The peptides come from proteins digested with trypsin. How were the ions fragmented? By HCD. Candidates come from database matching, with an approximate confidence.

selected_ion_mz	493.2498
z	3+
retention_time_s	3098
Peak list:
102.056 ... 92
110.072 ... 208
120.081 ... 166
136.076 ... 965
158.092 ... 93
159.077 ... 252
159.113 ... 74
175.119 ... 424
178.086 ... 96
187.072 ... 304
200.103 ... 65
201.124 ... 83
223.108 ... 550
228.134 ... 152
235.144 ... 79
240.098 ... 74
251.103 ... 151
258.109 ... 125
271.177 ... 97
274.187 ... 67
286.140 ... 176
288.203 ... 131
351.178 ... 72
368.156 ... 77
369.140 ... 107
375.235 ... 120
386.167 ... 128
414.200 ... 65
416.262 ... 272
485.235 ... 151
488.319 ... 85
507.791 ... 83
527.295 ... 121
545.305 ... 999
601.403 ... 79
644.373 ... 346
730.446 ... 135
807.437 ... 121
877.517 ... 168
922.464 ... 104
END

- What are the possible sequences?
  DAVQAADYVEQLR
Assignment confidence: 0.99
Next best: nothing close

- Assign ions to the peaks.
  imm E at 102.056, imm Y at 136.076, y1-NH3 at 158.092, a2 at 159.077, y1 at 175.119, b2 at 187.072, int. QA at 200.103, int. VQ at 228.134, int. EQ-H2O at 240.098, int. EQ at 258.109, y2-NH3 at 271.177, b3 at 286.140, y2 at 288.203, int. QAAD at 386.167, b4 at 414.200, y3 at 416.262, b5 at 485.235, y4-H2O at 527.295, y4 at 545.305, y5 at 644.373, y6 at 807.437, y7 at 922.464

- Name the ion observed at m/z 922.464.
  mz=922.464; ion=y7; description=the last 7 residues (DYVEQLR), charge 1+

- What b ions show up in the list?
  b2, b3, b4 and b5.

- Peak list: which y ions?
  y1, y2, y3, y4, y5, y6 and y7.

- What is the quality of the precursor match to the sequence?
  That is an error of +4.5 ppm, since the calculated m/z is 493.2476.